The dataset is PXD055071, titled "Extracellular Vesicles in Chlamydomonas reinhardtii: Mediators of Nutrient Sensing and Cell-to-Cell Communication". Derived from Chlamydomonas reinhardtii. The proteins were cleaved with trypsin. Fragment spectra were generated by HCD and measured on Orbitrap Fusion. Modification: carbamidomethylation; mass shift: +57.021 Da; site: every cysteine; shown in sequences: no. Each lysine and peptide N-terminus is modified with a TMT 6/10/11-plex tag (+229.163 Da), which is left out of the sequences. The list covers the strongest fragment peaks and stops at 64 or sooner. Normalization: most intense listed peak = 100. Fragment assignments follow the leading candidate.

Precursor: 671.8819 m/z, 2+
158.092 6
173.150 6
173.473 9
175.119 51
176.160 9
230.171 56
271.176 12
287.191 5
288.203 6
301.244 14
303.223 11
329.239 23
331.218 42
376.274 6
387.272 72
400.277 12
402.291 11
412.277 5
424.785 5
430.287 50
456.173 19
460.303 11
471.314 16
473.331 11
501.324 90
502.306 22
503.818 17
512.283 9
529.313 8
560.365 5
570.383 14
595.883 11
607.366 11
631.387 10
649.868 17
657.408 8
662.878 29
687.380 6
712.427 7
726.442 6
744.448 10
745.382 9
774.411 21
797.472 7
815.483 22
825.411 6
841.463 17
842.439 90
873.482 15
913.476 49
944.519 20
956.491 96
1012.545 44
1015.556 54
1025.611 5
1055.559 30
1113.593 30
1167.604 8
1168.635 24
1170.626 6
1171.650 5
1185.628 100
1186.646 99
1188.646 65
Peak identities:
y1-NH3: 158.092
y1: 175.119
whole tag: 230.171
y2-NH3: 271.176
y2: 288.203
a1: 303.223
b1: 331.218
y3: 387.272
a2: 402.291
b2-H2O: 412.277
b2: 430.287
PGGED internal: 456.173
a3: 473.331
b3: 501.324
prec-H2O++: 662.878
b6: 712.427
y7: 745.382
y8-NH3: 825.411
b7: 841.463
y8: 842.439
y9: 913.476
b8: 956.491
y10: 1012.545
b9: 1055.559
b10: 1168.635
Top candidate: TVAPGGEDVLR (near certain, 99%)
Modified residues: only the fixed ones | Monoisotopic mass: 1341.7455 Da | Mass error: +2.8 ppm | Cleavages seen: 9 of 10 | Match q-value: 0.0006 | Observed mass: 1341.749 Da
Further peaks fit a co-eluting peptide: VAAVSSAPLSGR/2 at m/z 672.40, with b2 400.277, b3 471.314, y5 529.313, b4 570.383, y7 687.380, b6 744.448, y8 774.411, b7 815.483, y9 873.482, y10 944.519, y11 1015.556